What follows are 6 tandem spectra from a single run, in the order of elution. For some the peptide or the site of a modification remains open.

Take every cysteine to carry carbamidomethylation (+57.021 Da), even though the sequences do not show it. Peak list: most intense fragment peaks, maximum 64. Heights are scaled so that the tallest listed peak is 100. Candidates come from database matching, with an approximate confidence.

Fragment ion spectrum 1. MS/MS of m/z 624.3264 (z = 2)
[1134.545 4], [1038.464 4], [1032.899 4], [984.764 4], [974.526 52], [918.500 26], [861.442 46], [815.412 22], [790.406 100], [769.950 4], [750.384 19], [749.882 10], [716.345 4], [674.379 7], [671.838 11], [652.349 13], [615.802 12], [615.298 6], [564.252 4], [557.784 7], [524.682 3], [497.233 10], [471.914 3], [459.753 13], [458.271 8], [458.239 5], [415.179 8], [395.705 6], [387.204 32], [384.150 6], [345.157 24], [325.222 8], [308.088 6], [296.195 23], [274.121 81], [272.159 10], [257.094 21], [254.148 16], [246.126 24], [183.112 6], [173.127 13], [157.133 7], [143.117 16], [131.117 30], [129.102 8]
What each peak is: y1-H2O+ at 129.102 | a2+ at 246.126 | b2+ at 274.121 | internal-CLA at 345.157 | internal-PNGD at 384.150 | b3+ at 387.204 | y7++ at 395.705 | b4+ at 458.239 | internal-PNGDL at 497.233 | y7+ at 790.406 | y8+ at 861.442 | y9+ at 974.526 | y10+ at 1134.545
Best match: LCLAPNGDLFK [90%]
Looks chimeric with: GLTVGVLDADIYGHSVPR [z=3] - b3+ at 272.159 | y4+ at 458.271 | y6+ at 652.349 | y7+ at 815.412

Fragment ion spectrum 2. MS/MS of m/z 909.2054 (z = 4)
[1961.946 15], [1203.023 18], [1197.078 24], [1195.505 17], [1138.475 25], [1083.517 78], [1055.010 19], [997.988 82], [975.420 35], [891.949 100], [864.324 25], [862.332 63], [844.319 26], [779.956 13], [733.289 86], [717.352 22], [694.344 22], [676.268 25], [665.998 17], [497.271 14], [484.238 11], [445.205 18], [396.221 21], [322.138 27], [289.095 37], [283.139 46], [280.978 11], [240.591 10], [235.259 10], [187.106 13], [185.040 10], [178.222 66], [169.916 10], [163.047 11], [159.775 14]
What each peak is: b2+ at 187.106 | internal-GPQ at 283.139 | internal-GPQL at 396.221 | y13++ at 694.344 | y17++ at 891.949 | y19++ at 997.988 | y20++ at 1055.010 | y21++ at 1083.517 | y23++ at 1197.078
Best match: VSSVDLQDGQVLNIGNPDGPQLSFEVGRHQGSAGR [60%]; something else [40%]

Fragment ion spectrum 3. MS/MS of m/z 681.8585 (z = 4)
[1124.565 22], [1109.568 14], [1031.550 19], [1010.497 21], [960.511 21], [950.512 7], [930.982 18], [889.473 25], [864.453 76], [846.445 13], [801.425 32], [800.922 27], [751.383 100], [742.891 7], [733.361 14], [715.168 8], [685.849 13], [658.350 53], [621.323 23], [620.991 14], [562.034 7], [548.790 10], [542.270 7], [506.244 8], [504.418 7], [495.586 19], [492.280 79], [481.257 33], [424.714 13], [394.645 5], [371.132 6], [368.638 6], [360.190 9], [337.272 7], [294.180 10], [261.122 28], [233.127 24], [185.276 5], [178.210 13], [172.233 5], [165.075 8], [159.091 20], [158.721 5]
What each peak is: immonium W at 159.091 | internal-PY-CO at 233.127 | internal-PY at 261.122 | y2+ at 294.180 | internal-PYV at 360.190 | b10++ at 481.257 | y4+ at 492.280 | y17+++ at 620.991 | y12-NH3++ at 621.323 | y13++ at 658.350 | b8-H2O+ at 733.361 | y15++ at 800.922 | y15++ iso1 at 801.425 | b9-H2O+ at 846.445 | b9+ at 864.453 | y8+ at 889.473 | y17++ at 930.982 | y9+ at 960.511 | y10+ at 1031.550 | b11+ at 1124.565
Best match: LGAAHATELPYVWGNLAAGPKDPTFK [90%]

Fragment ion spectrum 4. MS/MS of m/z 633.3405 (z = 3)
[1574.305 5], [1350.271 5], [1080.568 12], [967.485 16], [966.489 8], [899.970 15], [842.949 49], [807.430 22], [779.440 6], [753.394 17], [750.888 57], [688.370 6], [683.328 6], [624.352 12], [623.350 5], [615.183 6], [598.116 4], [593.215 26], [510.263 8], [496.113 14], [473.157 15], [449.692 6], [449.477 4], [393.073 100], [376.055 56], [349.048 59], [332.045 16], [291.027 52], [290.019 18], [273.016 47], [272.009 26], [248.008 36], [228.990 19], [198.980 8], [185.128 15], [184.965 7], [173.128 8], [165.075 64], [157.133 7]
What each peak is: y6+ at 688.370 | y13++ at 750.888 | y14++ at 807.430 | y15++ at 842.949 | y16++ at 899.970
Best match: VNALGEIREEVTALNNR [90%]

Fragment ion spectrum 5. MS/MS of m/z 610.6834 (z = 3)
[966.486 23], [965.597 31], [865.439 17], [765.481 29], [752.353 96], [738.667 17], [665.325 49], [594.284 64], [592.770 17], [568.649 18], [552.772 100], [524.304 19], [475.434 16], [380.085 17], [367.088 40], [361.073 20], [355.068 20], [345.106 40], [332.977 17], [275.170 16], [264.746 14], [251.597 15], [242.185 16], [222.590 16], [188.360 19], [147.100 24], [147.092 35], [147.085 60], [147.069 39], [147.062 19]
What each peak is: b2+ at 242.185 | y3+ at 275.170 | internal-PEILA at 524.304 | y6+ at 594.284 | y7+ at 665.325 | y8+ at 752.353 | b7+ at 765.481 | y9+ at 865.439 | b9+ at 965.597 | y10+ at 966.486
Best match: LKPEILAVTLSAGDFGAK [90%]

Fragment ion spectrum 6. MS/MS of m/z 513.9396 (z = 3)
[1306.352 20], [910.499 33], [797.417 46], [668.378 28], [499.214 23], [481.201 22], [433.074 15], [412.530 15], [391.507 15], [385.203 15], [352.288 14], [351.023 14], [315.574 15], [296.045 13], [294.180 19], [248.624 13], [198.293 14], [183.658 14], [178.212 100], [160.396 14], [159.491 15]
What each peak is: y2+ at 294.180 | b5-H2O+ at 499.214 | y5+ at 668.378 | y6+ at 797.417 | y7+ at 910.499
Best match: ESAQTLLENLFFK [90%]

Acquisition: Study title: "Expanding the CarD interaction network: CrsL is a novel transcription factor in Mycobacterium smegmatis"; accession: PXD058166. Species sampled: Mycolicibacterium smegmatis. Sample details: material: cells; genotype: CarD-FLAG; treatment: anhydrotetracycline induction; dose: 1 ng/mL anhydrotetracycline; time: stationary phase (24 h); medium: Middlebrook 7H9 with 0.2% glycerol and 0.05% Tween 80; extract: anti-FLAG immunoprecipitation eluate. The protein sample was treated with trypsin for digestion. The instrument in this experiment was Orbitrap Fusion Lumos; ions were fragmented by HCD.